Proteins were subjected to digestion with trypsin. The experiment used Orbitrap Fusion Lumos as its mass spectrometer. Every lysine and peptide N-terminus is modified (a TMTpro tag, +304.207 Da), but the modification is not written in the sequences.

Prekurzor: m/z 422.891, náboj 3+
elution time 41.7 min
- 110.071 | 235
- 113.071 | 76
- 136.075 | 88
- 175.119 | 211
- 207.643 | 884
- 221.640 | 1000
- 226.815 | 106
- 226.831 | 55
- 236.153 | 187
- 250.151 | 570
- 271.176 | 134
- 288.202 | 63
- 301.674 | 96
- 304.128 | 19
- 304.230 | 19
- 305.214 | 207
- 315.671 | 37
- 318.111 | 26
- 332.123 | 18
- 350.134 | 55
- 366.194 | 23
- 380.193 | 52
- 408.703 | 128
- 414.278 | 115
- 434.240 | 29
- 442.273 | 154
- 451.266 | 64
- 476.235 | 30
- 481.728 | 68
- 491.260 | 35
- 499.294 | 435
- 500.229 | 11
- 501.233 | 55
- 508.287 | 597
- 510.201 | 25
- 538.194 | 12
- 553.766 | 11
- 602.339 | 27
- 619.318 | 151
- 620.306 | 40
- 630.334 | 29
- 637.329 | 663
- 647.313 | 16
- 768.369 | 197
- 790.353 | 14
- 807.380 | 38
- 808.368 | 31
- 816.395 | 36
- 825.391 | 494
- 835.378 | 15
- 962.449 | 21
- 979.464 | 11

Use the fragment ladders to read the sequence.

The neutral mass of the precursor (m/z 422.891, 3+) is 1265.651 Da.

Starting from water plus a proton (19.018), the y series reads from the C-terminus:
y1 175.119: +156.101 = R
y2 288.202: +113.083 = L/I
y3 451.266: +163.064 = Y
y4 508.287: +57.021 = G
y5 637.329: +129.042 = E
y6 768.369: +131.040 = M
y7 825.391: +57.022 = G
From the last y ion up to MH+: 441.27 = H with the terminal +304.21

The b-ion series, read from the N-terminus, with a start of 1.007 (one proton):
b1 442.273: +441.266 = H with the terminal +304.21
b2 499.294: +57.021 = G
b3 630.334: +131.040 = M
b? 816.395: +186.061 = a gap that could be W, or A + D, or E + G
b? 979.464: +163.069 = Y
From the last b ion up to MH+ less water: 269.18 = a gap that could be L/I + R

The peptide in the match is HGMEGYIR, at 1265.651 Da by calculation. The ladders do not distinguish L from I.

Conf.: almost certain, 99%
Assigned peaks: imm H = 110.07; imm Y = 136.08; y1 = 175.12; b1(2+) = 221.64; b2(2+) = 250.15; y2-17 = 271.18; y2 = 288.20; intact tag = 305.21; b3(2+) = 315.67; GME internal = 318.11; EGY-18 internal = 332.12; EGY internal = 350.13; b4(2+) = 380.19; b5(2+) = 408.70; a1 = 414.28; y3-17 = 434.24; b1 = 442.27; y3 = 451.27; y4-17 = 491.26; b2 = 499.29; y4 = 508.29; a3 = 602.34; y5-18 = 619.32; y5-17 = 620.31; b3 = 630.33; y5 = 637.33; y6 = 768.37; y7-18 = 807.38; y7-17 = 808.37; b5 = 816.40; y7 = 825.39; b6 = 979.46